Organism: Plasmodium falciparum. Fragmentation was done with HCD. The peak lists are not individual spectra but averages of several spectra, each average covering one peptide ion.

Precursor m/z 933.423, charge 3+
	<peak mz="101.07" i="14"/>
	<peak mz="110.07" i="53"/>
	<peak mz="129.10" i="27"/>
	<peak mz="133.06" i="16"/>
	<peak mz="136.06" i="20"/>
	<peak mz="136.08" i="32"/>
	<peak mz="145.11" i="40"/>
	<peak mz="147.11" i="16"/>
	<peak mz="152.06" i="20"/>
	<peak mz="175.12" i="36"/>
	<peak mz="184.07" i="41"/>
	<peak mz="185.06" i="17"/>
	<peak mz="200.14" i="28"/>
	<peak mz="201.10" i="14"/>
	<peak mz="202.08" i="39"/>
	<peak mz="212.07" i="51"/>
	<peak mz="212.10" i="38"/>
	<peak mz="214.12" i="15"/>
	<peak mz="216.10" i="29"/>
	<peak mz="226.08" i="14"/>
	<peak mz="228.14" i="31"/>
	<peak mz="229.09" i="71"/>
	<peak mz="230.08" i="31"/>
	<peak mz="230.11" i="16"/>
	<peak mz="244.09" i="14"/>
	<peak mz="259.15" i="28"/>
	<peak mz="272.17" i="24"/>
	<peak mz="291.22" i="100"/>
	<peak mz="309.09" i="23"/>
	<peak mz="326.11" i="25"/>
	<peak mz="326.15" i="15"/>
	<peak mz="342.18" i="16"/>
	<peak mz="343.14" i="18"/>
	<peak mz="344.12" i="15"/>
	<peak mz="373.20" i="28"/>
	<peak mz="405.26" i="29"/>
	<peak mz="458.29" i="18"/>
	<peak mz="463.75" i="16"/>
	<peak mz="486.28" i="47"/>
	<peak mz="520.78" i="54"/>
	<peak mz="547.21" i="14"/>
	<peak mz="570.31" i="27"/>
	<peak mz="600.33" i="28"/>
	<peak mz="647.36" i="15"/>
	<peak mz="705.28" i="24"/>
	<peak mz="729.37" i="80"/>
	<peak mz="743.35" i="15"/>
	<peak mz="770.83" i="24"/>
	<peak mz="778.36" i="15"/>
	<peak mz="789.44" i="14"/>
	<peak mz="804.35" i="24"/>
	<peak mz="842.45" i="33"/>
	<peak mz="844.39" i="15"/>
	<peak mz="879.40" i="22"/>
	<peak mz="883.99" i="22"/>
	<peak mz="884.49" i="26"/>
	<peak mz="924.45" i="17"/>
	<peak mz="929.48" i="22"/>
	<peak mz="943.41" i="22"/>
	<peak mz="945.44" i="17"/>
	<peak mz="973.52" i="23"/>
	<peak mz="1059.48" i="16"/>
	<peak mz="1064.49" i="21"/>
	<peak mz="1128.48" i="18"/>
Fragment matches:
| m/z | ion |
|---|---|
| 291.22 | y1 |
| 943.41 | y6 |
| 1128.48 | y8 |
| 770.83 | y12 2+ |
| 259.15 | b1 |
| 373.20 | b2 |
| 486.28 | b3 |
| 600.33 | b4 |
| 729.37 | b5 |
| 842.45 | b6 |
| 929.48 | b7 |
| 778.36 | y5-CH4SO |
| 879.40 | y6-CH4SO |
| 1064.49 | y8-CH4SO |
| 458.29 | a3 |
| 326.15 | internal PNN |
| 342.18 | internal NIN |
| 101.07 | imm. Q |
| 145.11 | whole tag |
Best hit: [+144.1021]-NNINELSNSQPNNSGQTC[+57.0215]DEM[+15.9949]K[+144.1021] - high, 99%
Modifications: an iTRAQ 4-plex tag on the N-terminus, carbamidomethylation on C18, oxidation on M21 and an iTRAQ 4-plex tag on K22
Elemental formula: C104[13C]6H180N34[15N]2O45S2
Theoretical neutral mass: 2797.2487 Da
Intensity explained: 34%